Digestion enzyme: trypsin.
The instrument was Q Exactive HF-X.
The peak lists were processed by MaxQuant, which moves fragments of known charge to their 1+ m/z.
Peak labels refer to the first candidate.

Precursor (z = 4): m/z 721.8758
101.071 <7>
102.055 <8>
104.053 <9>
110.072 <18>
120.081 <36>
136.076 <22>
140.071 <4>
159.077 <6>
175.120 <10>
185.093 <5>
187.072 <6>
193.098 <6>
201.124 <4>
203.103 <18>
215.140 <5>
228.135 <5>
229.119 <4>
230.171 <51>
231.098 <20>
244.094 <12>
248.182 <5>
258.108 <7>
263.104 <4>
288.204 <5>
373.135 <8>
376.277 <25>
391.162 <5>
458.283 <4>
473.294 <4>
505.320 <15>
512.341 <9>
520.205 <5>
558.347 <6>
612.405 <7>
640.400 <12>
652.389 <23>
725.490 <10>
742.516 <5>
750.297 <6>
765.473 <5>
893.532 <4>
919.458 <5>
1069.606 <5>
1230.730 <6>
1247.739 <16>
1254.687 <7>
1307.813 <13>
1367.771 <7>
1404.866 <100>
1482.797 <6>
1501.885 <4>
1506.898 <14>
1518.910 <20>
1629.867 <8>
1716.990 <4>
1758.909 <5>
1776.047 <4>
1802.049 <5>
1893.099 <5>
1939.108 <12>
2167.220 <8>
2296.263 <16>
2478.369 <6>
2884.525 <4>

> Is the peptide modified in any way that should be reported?
Yes, the peptide has a TMT 6/10/11-plex tag on K16 and a TMT 6/10/11-plex tag on K21.

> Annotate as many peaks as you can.
376.277 y1 +K[TMT6plex]; 505.320 y2 +E; 652.389 y3 +F; 765.473 y4 +L; 893.532 y5 +Q; 1307.813 y7 +GK[TMT6plex]; 1404.866 y8 +P; 1518.910 y9 +N; 1776.047 y12 +GSL; 231.098 b2 +TE; 750.297 b6; 1501.885 y9-NH3; 203.103 a2; 201.124 internal-SL; 228.135 internal-LN; 229.119 internal-ID; 244.094 internal-DQ; 258.108 internal-QE; 263.104 internal-FD; 373.135 internal-DQE; 391.162 internal-FDQ; 512.341 internal-PGK[TMT6plex]; 520.205 internal-EFDQ; 640.400 internal-PGK[TMT6plex]Q; 101.071 Imm-Q; 102.055 Imm-E; 104.053 Imm-M; 120.081 Imm-F; 230.171 whole tag

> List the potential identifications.
TEFDQEIDMGSLNPGK[TMT6plex]QLFEK[TMT6plex]
Estimated probability: 99%
Runners-up: nothing close

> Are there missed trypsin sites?
After K16; 1 in total.

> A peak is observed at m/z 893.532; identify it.
The signal at m/z 893.532 corresponds to y5, namely the last 5 residues (QLFEK), charge 1+.

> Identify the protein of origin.
Hexokinase-2 (HK2, P52789), residues 275 to 295.